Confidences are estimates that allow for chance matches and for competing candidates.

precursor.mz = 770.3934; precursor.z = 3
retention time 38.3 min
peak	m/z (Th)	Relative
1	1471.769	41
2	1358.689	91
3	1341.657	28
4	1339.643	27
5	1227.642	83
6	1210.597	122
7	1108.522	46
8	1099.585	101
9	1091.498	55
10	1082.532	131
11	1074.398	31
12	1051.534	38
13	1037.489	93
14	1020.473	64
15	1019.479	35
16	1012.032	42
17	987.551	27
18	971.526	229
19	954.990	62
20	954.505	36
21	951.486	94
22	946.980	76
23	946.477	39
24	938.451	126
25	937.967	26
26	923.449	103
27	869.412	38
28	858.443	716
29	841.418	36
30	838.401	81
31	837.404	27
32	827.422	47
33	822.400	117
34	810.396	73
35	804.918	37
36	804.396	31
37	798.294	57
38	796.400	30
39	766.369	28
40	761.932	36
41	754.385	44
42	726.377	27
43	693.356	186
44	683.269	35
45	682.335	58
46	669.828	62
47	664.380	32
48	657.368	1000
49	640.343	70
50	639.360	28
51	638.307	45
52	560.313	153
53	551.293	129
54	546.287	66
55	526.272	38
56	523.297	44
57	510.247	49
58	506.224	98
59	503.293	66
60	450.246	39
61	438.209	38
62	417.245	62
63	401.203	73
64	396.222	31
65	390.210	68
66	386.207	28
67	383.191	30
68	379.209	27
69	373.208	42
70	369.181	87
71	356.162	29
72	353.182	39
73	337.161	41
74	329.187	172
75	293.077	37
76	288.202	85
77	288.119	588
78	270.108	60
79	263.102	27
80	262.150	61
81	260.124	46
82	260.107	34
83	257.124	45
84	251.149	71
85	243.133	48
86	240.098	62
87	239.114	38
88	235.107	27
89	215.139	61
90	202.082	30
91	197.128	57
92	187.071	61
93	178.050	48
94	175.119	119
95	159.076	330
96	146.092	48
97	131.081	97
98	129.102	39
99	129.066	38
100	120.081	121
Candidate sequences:
#1 TGEITAQHLMQQLSNPGLQSR: 99%
Mods: none; Elemental formula: C96H161N31O33S; Calculated mass: 2308.1594 Da; Precursor mass error: -0.4 ppm; Matched intensity: 68%; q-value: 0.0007
Fragment assignments: {"y1": 175.119, "y2": 262.150, "y3": 390.210, "y4": 503.293, "y5": 560.313, "y6": 657.368, "y6²⁺": 329.187, "y7²⁺": 386.207, "y8": 858.443, "y9": 971.526, "y10": 1099.585, "y11": 1227.642, "y12": 1358.689, "y13": 1471.769, "y14²⁺": 804.918, "y17²⁺": 954.990, "b2": 159.076, "b3": 288.119, "b4": 401.203, "b8": 838.401, "b9": 951.486, "b10": 1082.532, "b11": 1210.597, "b12²⁺": 669.828, "y6-H2O": 639.360, "y6-NH3": 640.343, "y7-NH3": 754.385, "y8-NH3": 841.418, "y9-NH3": 954.505, "y12-NH3": 1341.657, "y14-NH3²⁺": 796.400, "y17-NH3²⁺": 946.477, "b3-H2O": 270.108, "b4-H2O": 383.191, "a2": 131.081, "a3": 260.124, "a4": 373.208, "internal-GE": 187.071, "internal-IT-H2O": 197.128, "internal-SN": 202.082, "internal-IT": 215.139, "internal-EI": 243.133, "internal-HL": 251.149, "internal-QQ": 257.124, "internal-MQ": 260.107, "internal-AQH": 337.161, "internal-QHL": 379.209, "internal-PGLQ": 396.222, "internal-TAQH": 438.209, "internal-AQHL": 450.246, "internal-QHLM": 510.247, "y17-NH3²⁺ 13C": 946.980}

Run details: Proteins were cut into peptides with trypsin. The instrument was Orbitrap Fusion.